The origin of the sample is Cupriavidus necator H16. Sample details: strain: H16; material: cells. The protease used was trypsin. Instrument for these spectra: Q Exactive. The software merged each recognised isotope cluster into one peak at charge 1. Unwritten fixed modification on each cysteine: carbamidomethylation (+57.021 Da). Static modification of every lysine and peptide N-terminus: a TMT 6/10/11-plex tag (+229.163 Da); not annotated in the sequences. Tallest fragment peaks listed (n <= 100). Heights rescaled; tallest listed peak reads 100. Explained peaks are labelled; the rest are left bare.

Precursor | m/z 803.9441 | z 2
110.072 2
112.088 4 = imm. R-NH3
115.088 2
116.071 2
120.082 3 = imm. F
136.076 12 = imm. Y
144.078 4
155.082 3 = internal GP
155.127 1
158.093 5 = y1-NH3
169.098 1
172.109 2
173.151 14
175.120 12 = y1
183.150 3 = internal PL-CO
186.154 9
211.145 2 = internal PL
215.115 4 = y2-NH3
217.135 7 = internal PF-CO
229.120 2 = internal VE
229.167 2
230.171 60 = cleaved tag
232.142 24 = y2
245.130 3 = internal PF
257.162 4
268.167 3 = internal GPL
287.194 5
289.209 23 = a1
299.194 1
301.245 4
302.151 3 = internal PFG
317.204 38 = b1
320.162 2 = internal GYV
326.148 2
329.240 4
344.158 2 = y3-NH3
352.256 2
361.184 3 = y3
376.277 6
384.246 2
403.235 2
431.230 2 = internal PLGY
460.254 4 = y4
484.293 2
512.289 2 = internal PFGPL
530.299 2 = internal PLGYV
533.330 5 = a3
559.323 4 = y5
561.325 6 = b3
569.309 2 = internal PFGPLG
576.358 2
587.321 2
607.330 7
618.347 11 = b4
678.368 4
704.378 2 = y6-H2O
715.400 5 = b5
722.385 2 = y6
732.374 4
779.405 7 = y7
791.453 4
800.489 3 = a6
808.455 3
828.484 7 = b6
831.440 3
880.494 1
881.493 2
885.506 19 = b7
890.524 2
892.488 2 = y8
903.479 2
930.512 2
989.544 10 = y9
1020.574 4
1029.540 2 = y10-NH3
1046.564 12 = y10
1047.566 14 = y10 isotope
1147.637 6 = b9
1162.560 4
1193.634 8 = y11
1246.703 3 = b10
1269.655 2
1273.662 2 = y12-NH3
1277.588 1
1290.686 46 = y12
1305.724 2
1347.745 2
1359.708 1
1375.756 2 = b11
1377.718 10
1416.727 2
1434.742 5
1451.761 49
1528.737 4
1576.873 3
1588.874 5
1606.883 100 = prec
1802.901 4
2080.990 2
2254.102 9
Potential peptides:
1. SPFGPLGYVVEGR, 99%
Modified residues: only the fixed ones | Molecular formula: C72[13C]4H116N17[15N]O20 | Mass error: +1.2 ppm | Cleavages seen: 12 of 12 | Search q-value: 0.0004 | From protein: Asparaginase (ansA, Q0KAG0) | Location: 222-234 | Organism: Cupriavidus necator | Neutral mass: 1605.874 Da